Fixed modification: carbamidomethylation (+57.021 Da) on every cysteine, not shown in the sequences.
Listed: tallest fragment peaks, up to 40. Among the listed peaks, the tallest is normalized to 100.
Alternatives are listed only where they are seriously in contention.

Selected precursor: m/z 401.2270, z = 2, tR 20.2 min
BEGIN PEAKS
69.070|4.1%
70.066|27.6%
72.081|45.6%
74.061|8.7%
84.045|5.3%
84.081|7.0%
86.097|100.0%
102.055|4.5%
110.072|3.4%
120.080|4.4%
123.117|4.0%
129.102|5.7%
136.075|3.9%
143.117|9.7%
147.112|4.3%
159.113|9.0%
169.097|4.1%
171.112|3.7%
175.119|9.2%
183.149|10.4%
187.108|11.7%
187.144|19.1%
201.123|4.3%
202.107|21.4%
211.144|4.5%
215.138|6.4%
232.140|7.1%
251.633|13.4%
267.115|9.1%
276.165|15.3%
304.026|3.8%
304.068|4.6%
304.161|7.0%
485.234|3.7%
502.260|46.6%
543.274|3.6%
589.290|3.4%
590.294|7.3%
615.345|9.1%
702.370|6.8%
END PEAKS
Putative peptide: VSLPETR [fairly confident, 95%]
Calculated mass: 800.4392 Da; Matched intensity: 70%; Bonds covered: 5 of 6; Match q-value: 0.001
Annotated peaks: 86.097 (immonium L/I), 502.260 (y4), 72.081 (immonium V), 70.066 (immonium P), 276.165 (y2), 251.633 (y4^2), 187.108 (b2), 183.149 (internal LP-CO), 175.119 (y1), 615.345 (y5), 159.113 (a2), 74.061 (immonium T), 702.370 (y6), 84.045 (immonium E-H2O), 211.144 (internal LP), 102.055 (immonium E), 201.123 (internal SL), 169.097 (b2-H2O), 485.234 (y4-NH3)

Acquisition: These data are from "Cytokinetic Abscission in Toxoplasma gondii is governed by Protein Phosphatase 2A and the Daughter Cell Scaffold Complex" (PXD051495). Organism(s): Toxoplasma gondii. Digestion of the proteins employed trypsin. The instrument was Q Exactive HF.